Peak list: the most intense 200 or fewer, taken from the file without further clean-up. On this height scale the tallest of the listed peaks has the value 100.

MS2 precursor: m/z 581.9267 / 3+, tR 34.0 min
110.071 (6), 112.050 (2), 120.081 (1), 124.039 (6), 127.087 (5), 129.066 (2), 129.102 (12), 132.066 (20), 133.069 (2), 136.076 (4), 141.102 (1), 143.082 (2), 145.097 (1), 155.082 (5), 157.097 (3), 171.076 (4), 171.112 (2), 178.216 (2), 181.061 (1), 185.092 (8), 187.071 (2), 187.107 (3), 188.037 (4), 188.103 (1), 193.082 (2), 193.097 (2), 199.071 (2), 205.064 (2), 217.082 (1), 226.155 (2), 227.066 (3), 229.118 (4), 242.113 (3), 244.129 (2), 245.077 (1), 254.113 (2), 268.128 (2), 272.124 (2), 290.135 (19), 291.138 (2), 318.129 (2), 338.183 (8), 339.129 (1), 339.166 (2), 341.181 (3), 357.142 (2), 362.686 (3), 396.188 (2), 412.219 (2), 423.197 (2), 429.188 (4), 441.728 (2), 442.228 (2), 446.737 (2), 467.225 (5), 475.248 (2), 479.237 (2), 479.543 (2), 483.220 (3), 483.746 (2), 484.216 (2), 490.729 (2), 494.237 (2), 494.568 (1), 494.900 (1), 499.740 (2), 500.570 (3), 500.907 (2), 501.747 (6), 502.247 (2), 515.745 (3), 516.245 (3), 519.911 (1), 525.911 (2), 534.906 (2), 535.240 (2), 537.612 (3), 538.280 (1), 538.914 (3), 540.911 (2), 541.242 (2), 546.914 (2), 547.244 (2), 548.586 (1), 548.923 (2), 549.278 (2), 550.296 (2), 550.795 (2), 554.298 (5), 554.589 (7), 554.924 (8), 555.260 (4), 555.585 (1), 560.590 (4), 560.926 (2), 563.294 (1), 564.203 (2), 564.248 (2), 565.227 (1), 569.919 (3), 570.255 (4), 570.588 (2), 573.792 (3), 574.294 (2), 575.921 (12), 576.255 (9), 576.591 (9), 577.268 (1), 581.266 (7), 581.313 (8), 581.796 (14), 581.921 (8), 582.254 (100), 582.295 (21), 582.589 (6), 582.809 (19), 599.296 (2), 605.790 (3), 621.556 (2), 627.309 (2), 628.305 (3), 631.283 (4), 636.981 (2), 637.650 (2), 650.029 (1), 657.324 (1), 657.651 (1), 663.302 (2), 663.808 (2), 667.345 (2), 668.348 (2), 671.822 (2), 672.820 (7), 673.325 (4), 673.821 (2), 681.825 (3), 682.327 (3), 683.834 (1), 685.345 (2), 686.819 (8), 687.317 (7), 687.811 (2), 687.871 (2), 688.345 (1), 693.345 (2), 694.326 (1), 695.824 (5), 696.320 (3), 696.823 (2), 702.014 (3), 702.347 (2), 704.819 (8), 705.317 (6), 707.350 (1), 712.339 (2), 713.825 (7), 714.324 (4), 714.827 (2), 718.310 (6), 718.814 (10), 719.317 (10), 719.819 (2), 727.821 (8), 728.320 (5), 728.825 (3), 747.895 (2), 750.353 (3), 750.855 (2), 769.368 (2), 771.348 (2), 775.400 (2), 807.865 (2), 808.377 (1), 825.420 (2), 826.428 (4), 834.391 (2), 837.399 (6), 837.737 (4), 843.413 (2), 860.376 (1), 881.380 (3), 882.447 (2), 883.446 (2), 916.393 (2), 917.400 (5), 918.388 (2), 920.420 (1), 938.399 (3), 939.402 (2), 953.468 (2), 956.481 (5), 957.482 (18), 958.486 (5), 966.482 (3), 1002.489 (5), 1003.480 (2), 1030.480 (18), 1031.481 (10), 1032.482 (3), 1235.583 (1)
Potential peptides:
#1 EDGTKM(ox)KGYSFGHPSS: high
Modifications: oxidation on M6 | Formula: C74H110N20O27S | Precursor mass error: +0.7 ppm | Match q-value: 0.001 | Protein match: Carbamoyl-phosphate synthase [ammonia], mitochondrial (CPS1, P31327) | Measured neutral mass: 1742.758 Da
Assignments: 290.135 y3; 575.921 prec-H2O^3; 719.317 b13-H2O^2+i; 718.814 b13-H2O^2; 576.255 prec-H2O^3+i; 576.591 prec-H2O^3+2i; 727.821 b13^2; 110.071 Imm-H; 718.310 y7; 728.320 b13^2+i; 631.283 y6; 136.076 Imm-Y; 560.590 prec-CH4SO^3; 429.188 internal SFGH; 750.353 y14^2; 500.570 y14^3; 227.066 b2-H2O; 538.914 y15^3; 728.825 b13^2+2i; 938.399 y9; 881.380 y8; 423.197 b8-H2O^2; 484.216 y5; 560.926 prec-CH4SO^3+i; 750.855 y14^2+i; 291.138 y3+i; 193.082 y2; 719.819 b13-H2O^2+2i; 500.907 y14^3+i; 272.124 y3-H2O; 939.402 y9+i; 807.865 y15^2; 245.077 b2; 217.082 a2; 120.081 Imm-F

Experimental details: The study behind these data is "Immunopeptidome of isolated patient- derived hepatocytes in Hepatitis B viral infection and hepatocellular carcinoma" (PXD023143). The sample was sourced from Homo sapiens. Sample details: extract: HLA-I bound peptides (immunoprecipitation). No protease was used to prepare these peptides. Which instrument and fragmentation? Orbitrap Fusion Lumos and HCD.